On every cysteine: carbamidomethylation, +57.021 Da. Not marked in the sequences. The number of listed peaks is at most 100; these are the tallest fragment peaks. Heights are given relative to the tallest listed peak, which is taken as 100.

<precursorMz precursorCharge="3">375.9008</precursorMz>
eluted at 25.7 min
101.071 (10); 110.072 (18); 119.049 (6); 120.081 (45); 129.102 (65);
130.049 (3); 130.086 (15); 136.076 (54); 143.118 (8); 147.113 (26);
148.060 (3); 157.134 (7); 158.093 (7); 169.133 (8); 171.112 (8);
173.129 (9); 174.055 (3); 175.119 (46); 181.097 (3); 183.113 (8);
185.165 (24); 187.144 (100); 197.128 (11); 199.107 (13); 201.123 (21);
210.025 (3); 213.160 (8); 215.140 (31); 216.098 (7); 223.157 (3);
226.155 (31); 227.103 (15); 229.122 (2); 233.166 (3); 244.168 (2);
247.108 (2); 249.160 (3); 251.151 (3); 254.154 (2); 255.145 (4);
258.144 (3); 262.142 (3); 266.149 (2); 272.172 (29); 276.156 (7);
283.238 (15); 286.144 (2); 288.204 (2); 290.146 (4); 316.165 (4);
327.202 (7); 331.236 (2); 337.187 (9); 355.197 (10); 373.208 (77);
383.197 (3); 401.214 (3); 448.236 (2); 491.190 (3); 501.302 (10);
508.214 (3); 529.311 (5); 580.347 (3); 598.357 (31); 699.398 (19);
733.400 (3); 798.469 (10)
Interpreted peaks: 147.113 [y1] | 276.156 [y2] | 373.208 [y3] | 501.302 [y4] | 251.151 [y4²⁺] | 598.357 [y5] | 699.398 [y6] | 798.469 [y7] | 215.140 [b2] | 129.102 [y1-H2O] | 130.086 [y1-NH3] | 258.144 [y2-H2O] | 355.197 [y3-H2O] | 580.347 [y5-H2O] | 197.128 [b2-H2O] | 187.144 [a2] | 327.202 [internal TPK]
Rank 1: ITLVTPKPEK
Reliability: very strong
Calculated mass: 1124.6805 Da
Intensity explained: 47%
Protein: Coatomer subunit gamma-2 (Copg2, Q9QXK3)
Location: 593-602
Protein's organism: Mus musculus
Precursor neutral mass: 1124.681 Da
Termini: one end was not made by the enzyme

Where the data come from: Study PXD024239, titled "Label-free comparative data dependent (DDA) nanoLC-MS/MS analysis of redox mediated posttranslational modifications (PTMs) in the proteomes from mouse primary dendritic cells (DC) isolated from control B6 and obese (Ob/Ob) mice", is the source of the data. Organism(s): Mus musculus. Splenic dendritic cells (Flt3-L expanded) lysed; reduced (TCEP), alkylated (iodoacetamide), digested with Lys-C, trypsin and Glu-C; C18 desalted. Easy nLC 1000, 120 min gradient, Q Exactive HF positive DDA top15 HCD; technical duplicates. Peptides were generated by digestion with trypsin. Spectra from Q Exactive HF.